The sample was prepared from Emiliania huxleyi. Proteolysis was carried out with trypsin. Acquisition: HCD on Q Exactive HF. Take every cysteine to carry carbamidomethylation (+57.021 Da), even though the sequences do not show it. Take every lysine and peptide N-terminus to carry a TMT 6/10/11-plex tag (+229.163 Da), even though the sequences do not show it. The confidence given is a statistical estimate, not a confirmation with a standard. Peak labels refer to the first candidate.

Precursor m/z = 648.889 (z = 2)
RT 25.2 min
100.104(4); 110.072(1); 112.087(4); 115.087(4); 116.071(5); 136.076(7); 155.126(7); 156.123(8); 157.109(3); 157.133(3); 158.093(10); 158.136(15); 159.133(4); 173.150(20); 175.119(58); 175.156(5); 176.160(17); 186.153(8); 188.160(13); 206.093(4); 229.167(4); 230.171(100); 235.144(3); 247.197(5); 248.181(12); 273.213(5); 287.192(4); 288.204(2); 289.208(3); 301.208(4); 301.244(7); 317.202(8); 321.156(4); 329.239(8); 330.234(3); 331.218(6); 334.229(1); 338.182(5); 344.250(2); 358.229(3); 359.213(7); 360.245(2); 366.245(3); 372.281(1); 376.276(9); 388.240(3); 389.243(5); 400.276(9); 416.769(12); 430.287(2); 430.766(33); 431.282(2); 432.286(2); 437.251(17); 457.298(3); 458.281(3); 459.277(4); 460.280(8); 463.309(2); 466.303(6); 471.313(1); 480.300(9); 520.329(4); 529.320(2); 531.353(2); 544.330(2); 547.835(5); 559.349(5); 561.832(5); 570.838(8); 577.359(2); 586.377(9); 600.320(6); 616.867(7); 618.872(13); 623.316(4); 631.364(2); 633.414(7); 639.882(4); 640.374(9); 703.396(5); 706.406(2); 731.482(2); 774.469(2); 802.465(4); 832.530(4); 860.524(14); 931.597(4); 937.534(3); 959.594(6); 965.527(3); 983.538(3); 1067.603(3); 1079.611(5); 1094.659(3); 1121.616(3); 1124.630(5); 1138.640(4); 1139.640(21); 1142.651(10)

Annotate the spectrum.
230.17 -> whole tag | 175.12 -> y1 | 430.77 -> b4++ | 437.25 -> y3 | 860.52 -> b4 | 158.09 -> y1-NH3 | 480.30 -> b5++ | 640.37 -> parent-NH3++ | 317.20 -> b1 | 136.08 -> Imm-Y | 959.59 -> b5 | 338.18 -> y2 | 561.83 -> b6++ | 832.53 -> a4 | 112.09 -> Imm-R-NH3 | 639.88 -> parent-H2O++ | 623.32 -> y5 | 321.16 -> y2-NH3 | 931.60 -> a5 | 157.11 -> y1-H2O | 289.21 -> a1 | 731.48 -> b3 | 544.33 -> internal KGE

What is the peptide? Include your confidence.
SKGEVYR
How sure: almost certain, 98%

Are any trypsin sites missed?
Total missed: 1 (after K2).

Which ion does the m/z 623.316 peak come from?
m/z 623.316 is labelled y5, which refers to the last 5 residues (GEVYR), charge 1+.